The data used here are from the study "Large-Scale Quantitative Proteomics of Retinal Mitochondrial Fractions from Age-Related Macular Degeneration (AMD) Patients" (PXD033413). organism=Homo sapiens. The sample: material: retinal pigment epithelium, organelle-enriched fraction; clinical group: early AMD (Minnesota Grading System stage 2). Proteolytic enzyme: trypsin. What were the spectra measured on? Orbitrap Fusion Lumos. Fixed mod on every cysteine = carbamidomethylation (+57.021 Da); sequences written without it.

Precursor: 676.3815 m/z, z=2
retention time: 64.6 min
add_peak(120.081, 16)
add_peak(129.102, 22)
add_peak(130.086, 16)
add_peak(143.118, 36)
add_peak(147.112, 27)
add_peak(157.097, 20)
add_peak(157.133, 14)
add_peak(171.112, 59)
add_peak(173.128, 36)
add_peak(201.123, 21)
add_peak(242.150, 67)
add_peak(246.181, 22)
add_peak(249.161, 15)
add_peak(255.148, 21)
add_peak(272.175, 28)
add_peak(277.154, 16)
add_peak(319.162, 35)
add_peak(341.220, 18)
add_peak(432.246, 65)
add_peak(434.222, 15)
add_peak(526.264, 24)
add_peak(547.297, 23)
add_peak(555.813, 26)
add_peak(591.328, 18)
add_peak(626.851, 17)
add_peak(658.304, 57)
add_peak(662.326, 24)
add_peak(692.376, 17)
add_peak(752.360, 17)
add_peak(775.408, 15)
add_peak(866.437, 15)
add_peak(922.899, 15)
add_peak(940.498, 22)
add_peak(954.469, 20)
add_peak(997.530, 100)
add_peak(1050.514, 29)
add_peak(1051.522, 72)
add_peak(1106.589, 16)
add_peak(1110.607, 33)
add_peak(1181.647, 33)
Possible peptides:
1. VAALGSDLHIEVK (firm, 99%)
Molecular formula: C60H102N16O19
Monoisotopic mass: 1350.7507 Da
Error: -1.7 ppm
Matched intensity: 46%
Protein: Butyrophilin subfamily 3 member A3 (BTN3A3, O00478)
Position in protein: 143-155
Measured neutral mass: 1350.748 Da
Residues the ladder does not order: S6-E11
Matched peaks:
129.102	y1-H2O
130.086	y1-NH3
143.118	a2
147.112	y1
171.112	b2
242.150	b3
246.181	y2
547.297	y10-NH3++
555.813	y10++
591.328	y11++
626.851	y12++
940.498	y8
997.530	y9
1106.589	b11
1110.607	y10
1181.647	y11